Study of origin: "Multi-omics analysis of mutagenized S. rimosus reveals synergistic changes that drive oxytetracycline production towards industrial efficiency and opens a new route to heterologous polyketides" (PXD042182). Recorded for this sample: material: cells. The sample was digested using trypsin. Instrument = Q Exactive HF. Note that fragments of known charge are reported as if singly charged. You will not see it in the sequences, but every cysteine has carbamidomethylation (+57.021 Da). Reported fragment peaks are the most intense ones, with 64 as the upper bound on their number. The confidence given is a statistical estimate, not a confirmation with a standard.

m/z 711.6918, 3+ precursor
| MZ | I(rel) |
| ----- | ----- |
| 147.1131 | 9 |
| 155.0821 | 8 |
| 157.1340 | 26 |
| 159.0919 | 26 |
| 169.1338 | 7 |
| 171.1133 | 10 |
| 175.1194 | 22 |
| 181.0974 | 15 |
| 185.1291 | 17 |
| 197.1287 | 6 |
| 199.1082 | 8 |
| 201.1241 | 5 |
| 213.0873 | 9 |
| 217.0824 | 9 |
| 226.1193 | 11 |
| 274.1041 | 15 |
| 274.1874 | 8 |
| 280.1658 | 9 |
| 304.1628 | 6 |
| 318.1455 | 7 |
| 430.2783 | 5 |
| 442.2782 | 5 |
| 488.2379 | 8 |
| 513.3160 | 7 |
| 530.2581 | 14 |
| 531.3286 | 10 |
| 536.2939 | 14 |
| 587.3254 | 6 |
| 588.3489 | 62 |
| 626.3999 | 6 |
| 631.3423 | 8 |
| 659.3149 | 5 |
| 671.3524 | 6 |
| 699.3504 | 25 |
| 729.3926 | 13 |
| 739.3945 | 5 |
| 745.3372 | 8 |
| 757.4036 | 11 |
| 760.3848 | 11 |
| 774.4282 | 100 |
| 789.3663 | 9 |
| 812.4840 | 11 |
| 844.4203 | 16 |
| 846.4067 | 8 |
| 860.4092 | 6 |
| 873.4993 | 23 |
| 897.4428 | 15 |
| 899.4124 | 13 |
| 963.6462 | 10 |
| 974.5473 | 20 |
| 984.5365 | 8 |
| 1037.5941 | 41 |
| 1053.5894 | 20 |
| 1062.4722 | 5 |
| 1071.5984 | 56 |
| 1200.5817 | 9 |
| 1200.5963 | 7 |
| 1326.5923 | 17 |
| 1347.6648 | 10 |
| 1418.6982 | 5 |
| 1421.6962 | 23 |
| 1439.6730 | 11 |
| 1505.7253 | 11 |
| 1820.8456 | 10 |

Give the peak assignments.
- 175.1194: y1 +R
- 430.2783: y4 +AAL
- 531.3286: y5 +T
- 588.3489: y6 +G
- 774.4282: y7 +W
- 873.4993: y8 +V
- 974.5473: y9 +T
- 1071.5984: y10 +P
- 185.1291: b2 +AL
- 745.3372: b8
- 899.4124: b10 +PG
- 1062.4722: b11 +Y
- 513.3160: y5-H2O
- 757.4036: y7-NH3
- 1053.5894: y10-H2O
- 157.1340: a2
- 155.0821: internal PG
- 171.1133: internal PT-CO
- 181.0974: internal PT-H2O
- 199.1082: internal PT
- 201.1241: internal TV
- 217.0824: internal TD
- 274.1041: internal ADS
- 318.1455: internal PGY
- 159.0919: immonium W

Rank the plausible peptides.
ALTDAADSPGYPTVWGTAALR (prob. 0.99)

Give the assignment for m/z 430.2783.
m/z 430.2783: y4, the last 4 residues (AALR), charge 1+.

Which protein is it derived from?
LL-diaminopimelate aminotransferase (dapL2, A0ABY3Z430), residues 71 to 91.

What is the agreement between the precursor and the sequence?
The theoretical m/z is 711.6919, which gives an error of -0.1 ppm.